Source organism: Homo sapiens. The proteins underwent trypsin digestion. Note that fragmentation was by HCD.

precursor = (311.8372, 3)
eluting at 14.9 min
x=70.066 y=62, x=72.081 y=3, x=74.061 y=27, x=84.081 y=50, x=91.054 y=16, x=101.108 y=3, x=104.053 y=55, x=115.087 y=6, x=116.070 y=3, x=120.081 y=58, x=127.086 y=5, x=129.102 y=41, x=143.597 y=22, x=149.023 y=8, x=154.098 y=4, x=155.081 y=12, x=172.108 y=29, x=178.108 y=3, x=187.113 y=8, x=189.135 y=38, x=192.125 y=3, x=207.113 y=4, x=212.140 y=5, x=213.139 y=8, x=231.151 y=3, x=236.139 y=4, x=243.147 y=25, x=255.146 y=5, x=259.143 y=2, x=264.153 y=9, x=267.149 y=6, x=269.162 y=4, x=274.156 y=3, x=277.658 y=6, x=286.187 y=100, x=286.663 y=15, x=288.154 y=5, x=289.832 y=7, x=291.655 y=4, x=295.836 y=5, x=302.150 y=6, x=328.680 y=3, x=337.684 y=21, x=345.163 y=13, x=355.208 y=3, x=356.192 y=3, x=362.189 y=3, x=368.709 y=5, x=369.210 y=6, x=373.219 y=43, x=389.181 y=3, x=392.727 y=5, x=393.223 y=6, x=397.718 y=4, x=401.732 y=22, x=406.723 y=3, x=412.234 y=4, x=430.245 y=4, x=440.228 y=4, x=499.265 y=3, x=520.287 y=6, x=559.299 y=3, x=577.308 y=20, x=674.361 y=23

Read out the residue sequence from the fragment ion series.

The precursor appears at m/z 311.8372 with charge 3+; its neutral mass is 932.490 Da.

y fragments, read from the C-terminus, starting with one water and one proton (19.018):
y? 189.135: +170.117 = a gap, perhaps A + V, or G + L/I
y? 286.187: +97.052 = P
y? 373.219: +87.032 = S
y? 520.287: +147.068 = F
y? 577.308: +57.021 = G
y? 674.361: +97.053 = P
Mass difference, last y ion to MH+: 259.14 = a gap, perhaps K + M

These singly charged ions give only part of the sequence: [259.14 Da]PGFSP[170.117 Da].

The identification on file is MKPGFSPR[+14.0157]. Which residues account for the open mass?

MK accounts for the 259.14 gap (calc. 259.135).
R[+14.0157] accounts for the 170.117 gap (calc. 170.117).
Calculated mass 932.490 Da; observed 932.490 Da.

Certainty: 99%
Matched peaks:
70.07  immonium P
84.08  immonium K-NH3
101.11  immonium K
104.05  immonium M
120.08  immonium F
127.09  PG-CO internal
143.60  y2(2+)
155.08  PG internal
172.11  y1-NH3
178.11  y3-H2O(2+)
187.11  y3(2+)
189.14  y1
269.16  y2-NH3
286.19  y2
302.15  PGF internal
328.68  y6-H2O(2+)
337.68  y6(2+)
355.21  y3-H2O
356.19  y3-NH3
373.22  y3
389.18  PGFS internal
392.73  y7-H2O(2+)
393.22  y7-NH3(2+)
401.73  y7(2+)
430.25  KPGF internal
520.29  y4
559.30  y5-H2O
577.31  y5
674.36  y6